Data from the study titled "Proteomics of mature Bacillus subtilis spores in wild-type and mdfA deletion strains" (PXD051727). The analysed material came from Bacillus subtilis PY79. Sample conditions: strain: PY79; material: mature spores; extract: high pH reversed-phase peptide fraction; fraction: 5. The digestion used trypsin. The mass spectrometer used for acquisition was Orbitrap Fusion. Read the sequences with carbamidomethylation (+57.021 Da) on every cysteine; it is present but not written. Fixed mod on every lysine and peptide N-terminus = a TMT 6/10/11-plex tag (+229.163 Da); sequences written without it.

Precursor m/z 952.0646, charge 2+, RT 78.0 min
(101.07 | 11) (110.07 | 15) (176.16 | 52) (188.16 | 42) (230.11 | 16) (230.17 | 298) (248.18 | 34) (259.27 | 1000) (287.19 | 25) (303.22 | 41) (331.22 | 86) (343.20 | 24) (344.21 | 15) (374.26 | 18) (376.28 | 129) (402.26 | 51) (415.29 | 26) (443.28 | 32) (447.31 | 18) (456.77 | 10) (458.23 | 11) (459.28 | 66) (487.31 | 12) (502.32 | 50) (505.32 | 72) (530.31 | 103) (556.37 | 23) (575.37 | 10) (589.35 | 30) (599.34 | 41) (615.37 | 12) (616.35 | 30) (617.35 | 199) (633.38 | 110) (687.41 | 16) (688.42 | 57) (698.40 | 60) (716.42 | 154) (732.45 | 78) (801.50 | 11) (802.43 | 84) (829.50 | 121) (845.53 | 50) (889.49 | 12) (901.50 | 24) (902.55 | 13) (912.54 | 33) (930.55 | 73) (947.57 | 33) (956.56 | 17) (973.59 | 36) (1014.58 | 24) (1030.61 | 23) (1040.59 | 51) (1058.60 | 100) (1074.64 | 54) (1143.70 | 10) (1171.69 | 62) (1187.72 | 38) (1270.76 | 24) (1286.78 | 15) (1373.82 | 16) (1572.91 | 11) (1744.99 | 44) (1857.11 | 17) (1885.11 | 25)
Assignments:
ion	m/z
Imm-Q	101.07
int(TQ)	230.11
intact tag	230.17
a1	303.22
b1	331.22
int(LTQ)	343.20
a2	374.26
y1	376.28
b2	402.26
b3	459.28
y2-H2O	487.31
a4	502.32
y2	505.32
b4	530.31
a5	589.35
b5-H2O	599.34
y3-H2O	615.37
y3-NH3	616.35
b5	617.35
y3	633.38
y10^2	687.41
a6	688.42
b6-H2O	698.40
b6	716.42
y4	732.45
a7	801.50
b7	829.50
y5	845.53
a8	902.55
b8-H2O	912.54
b8	930.55
y6-NH3	956.56
y6	973.59
a9	1030.61
b9-H2O	1040.59
b9	1058.60
y7	1074.64
a10	1143.70
b10	1171.69
y8	1187.72
b11	1270.76
y9	1286.78
y10	1373.82
y13	1572.91
Candidate sequences: {"TAGASVLTQLVQEK": "99%"}
Mods: only the fixed ones | Molecular formula: C78[13C]8H149N19[15N]2O26 | Theoretical neutral mass: 1902.1192 Da | Matched intensity: 62% | Bonds covered: 13 of 13